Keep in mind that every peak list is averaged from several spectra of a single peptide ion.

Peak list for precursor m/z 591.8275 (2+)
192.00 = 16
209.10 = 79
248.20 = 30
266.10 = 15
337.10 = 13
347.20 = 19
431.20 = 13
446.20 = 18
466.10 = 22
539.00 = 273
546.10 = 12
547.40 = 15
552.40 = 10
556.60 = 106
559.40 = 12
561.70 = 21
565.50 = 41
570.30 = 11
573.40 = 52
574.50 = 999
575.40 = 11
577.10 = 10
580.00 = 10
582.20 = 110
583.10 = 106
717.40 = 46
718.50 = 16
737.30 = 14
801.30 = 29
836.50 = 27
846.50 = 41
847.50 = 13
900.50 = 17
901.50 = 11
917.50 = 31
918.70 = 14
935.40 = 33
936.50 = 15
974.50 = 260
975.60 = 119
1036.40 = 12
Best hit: AHGAEGTIVVTK, probability 99%
Modified residues: none
Chemical formula: C51H87N15O17
Monoisotopic mass: 1181.6404 Da
Protein match: Mannose-1-phosphate guanyltransferase (mpg1, O74484)
Position in protein: 126-137
Species: Schizosaccharomyces pombe
Order not shown by the fragments: G3-A4, G6-T7, T11-K12
Fragment assignments: 347.20 is y3, 559.40 is y5, 717.40 is y7, 846.50 is y8, 974.50 is y10, 556.60 is y11++, 209.10 is b2, 466.10 is b5, 737.30 is b8, 836.50 is b9, 935.40 is b10, 718.50 is y7 M+1, 847.50 is y8 M+1, 936.50 is b10 M+1, 975.60 is y10 M+1

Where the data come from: The sample was prepared from Schizosaccharomyces pombe. Precursors were fragmented using CID. Low-resolution MS/MS; allow 0.5 m/z on fragment masses.